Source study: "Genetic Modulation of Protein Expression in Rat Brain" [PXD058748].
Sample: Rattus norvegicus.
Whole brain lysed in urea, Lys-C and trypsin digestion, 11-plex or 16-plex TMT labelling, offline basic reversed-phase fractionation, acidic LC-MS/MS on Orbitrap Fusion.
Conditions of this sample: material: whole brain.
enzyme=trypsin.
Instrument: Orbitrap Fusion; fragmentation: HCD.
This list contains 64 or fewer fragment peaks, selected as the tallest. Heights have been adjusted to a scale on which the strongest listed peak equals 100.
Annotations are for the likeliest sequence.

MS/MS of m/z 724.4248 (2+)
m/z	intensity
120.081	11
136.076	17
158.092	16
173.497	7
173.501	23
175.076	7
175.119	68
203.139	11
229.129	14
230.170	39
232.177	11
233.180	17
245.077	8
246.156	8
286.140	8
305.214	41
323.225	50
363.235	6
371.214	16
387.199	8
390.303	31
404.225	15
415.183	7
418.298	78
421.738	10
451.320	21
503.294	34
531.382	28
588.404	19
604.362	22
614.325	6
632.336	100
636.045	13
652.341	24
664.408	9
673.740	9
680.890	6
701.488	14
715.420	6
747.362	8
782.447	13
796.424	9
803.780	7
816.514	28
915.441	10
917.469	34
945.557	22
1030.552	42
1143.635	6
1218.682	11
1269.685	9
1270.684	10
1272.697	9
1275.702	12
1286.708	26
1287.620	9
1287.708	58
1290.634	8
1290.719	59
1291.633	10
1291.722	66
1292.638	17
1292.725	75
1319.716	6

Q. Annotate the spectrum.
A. 175.119 y(1); 246.156 y(2); 404.225 y(4); 503.294 y(5); 632.336 y(6); 747.362 y(7); 917.469 y(9); 1030.552 y(10); 418.298 b(1); 531.382 b(2); 588.404 b(3); 701.488 b(4); 816.514 b(5); 945.557 b(6); 158.092 y(1)-NH3; 229.129 y(2)-NH3; 387.199 y(4)-NH3; 614.325 y(6)-H2O; 390.303 a(1); 715.420 precursor-H2O++; 245.077 internal-DE; 286.140 internal-GID; 415.183 internal-GIDE; 305.214 cleaved tag

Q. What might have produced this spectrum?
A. (+304.21)-LIGIDEVSAAR
Assignment confidence: secure
Could also be: none close